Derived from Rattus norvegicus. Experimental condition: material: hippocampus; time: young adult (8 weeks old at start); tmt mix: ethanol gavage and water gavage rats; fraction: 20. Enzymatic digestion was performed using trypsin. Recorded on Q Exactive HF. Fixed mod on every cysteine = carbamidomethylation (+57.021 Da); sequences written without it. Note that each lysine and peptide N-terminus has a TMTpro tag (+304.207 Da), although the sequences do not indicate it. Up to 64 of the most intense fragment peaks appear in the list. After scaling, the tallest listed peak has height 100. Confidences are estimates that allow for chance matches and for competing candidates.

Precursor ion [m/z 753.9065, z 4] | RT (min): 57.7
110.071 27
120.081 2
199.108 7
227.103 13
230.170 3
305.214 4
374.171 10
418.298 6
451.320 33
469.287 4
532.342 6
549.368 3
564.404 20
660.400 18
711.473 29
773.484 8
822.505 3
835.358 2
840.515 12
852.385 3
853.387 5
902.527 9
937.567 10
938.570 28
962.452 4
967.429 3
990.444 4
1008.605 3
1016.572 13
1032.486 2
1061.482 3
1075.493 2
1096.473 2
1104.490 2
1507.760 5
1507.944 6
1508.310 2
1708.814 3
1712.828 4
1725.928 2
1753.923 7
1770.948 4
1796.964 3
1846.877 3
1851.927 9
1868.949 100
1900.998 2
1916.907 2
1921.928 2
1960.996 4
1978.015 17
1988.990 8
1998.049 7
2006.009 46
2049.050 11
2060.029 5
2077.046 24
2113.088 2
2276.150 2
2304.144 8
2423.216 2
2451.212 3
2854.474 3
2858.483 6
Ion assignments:
ion	m/z
y1+	451.320
y2+	564.404
y3+	711.473
y4+	840.515
y5+	937.567
y5++	469.287
y6+	1008.605
b1+	418.298
b2+	532.342
b3+	660.400
b4+	773.484
b5+	902.527
b6+	1016.572
y4-H2O+	822.505
PEF internal	374.171
immonium H	110.071
immonium F	120.081
intact tag	305.214
ID: LNQLENPPQREEDHAPEFIK (confident, 99%)
Modified residues: only the fixed ones
Chemical formula: C121[13C]14H212N32[15N]4O41
Calculated mass: 3011.5962 Da
Bond coverage: 12 of 19
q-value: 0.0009
Protein match: Actin-associated protein FAM107A (Fam107a, M0R3K6)
Location: 94-113
Protein's organism: Rattus norvegicus
Measured neutral mass: 3011.597 Da
Order not shown by the fragments: P7-H14